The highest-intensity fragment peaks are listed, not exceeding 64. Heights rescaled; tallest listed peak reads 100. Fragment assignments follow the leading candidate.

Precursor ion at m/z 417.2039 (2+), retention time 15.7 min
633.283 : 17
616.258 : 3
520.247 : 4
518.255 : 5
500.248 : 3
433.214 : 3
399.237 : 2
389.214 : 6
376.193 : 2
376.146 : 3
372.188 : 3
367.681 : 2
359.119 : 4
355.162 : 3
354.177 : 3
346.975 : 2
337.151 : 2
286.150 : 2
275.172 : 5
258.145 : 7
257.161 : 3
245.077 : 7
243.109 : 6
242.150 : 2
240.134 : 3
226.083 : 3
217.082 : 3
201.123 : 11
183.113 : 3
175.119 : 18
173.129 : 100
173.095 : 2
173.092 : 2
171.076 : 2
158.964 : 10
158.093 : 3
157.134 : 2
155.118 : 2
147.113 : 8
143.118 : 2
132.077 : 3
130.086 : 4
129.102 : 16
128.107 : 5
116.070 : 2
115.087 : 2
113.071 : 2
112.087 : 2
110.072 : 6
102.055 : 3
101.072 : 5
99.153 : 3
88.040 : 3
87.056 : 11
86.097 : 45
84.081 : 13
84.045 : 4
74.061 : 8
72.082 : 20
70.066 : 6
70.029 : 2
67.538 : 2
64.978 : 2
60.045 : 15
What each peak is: 173.129 = a2; 86.097 = immonium L/I; 633.283 = y5; 129.102 = y1-H2O; 60.045 = a1; 84.081 = immonium K-NH3; 201.123 = b2; 87.056 = immonium N; 147.113 = y1; 258.145 = y2-NH3; 245.077 = internal-DE; 389.214 = y3; 243.109 = internal-NQ; 518.255 = y4; 101.072 = immonium Q; 275.172 = y2; 359.119 = internal-DEN; 84.045 = immonium E-H2O; 130.086 = y1-NH3; 257.161 = y2-H2O; 102.055 = immonium E; 217.082 = internal-DE-CO; 616.258 = y5-NH3; 183.113 = b2-H2O; 372.188 = y3-NH3; 500.248 = y4-H2O; 88.040 = immonium D
Call: SLDENQK (confidence 0.95)
Molecular formula: C33H56N10O15
Calculated mass: 832.3927 Da
Mass error: +0.7 ppm
Bonds covered: 5 of 6
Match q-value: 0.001
Precursor neutral mass: 832.393 Da
Order not shown by the fragments: S1-L2

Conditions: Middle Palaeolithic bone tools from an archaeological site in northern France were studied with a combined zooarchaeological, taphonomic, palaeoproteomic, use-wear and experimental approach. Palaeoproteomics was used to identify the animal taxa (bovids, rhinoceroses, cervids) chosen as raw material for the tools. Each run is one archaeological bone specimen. 10 mg bone powder drilled with a diamond-tipped drill, digested in 96-well plates, C18 plate peptide cleanup; analysed by MALDI-FTICR (solarix XR 9.4 T) and nanoLC Orbitrap Q Exactive Plus. Proteins were subjected to digestion with trypsin. The data were collected using HCD fragmentation.